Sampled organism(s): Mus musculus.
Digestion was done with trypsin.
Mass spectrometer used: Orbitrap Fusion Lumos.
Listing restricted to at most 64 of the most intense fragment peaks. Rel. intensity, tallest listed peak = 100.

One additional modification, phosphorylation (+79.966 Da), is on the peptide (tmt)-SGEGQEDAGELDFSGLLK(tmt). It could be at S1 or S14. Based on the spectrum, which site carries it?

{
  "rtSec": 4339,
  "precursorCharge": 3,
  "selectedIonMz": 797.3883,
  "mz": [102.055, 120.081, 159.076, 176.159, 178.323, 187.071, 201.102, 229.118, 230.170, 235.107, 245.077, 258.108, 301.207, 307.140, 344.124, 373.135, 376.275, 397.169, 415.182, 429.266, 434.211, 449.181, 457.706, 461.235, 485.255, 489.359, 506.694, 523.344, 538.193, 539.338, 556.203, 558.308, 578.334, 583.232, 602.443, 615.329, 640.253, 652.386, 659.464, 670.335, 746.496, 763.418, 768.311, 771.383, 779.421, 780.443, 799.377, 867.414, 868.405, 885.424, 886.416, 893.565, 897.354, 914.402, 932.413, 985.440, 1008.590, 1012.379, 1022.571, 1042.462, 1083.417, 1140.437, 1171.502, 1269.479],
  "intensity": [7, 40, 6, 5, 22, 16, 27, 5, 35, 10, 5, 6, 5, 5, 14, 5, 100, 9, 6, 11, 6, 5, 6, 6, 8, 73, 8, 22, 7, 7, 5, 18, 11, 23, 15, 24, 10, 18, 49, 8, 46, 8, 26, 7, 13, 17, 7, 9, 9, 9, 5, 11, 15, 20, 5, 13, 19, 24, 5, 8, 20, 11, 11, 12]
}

The modified residue is S1: (tmt)-S(ph)GEGQEDAGELDFSGLLK(tmt). The modification must be on S1, not on S14, to fit y5 at 746.496, b5 at 768.311 and b7 at 1012.379.

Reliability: confident, 99%
Ion assignments: [(376.275, "y1"), (489.359, "y2"), (602.443, "y3"), (659.464, "y4"), (746.496, "y5"), (893.565, "y6"), (1008.590, "y7"), (397.169, "b1"), (583.232, "b3"), (640.253, "b4"), (768.311, "b5"), (897.354, "b6"), (1012.379, "b7"), (1083.417, "b8"), (1140.437, "b9"), (1269.479, "b10"), (485.255, "b3-H3PO4"), (670.335, "b5-H3PO4"), (799.377, "b6-H3PO4"), (914.402, "b7-H3PO4"), (985.440, "b8-H3PO4"), (1042.462, "b9-H3PO4"), (1171.502, "b10-H3PO4"), (159.076, "internal GE-CO"), (187.071, "internal GE"), (229.118, "internal LD"), (235.107, "internal FS"), (245.077, "internal ED"), (258.108, "internal QE"), (373.135, "internal QED"), (415.182, "internal GELD"), (102.055, "immonium E"), (120.081, "immonium F"), (230.170, "cleaved tag")]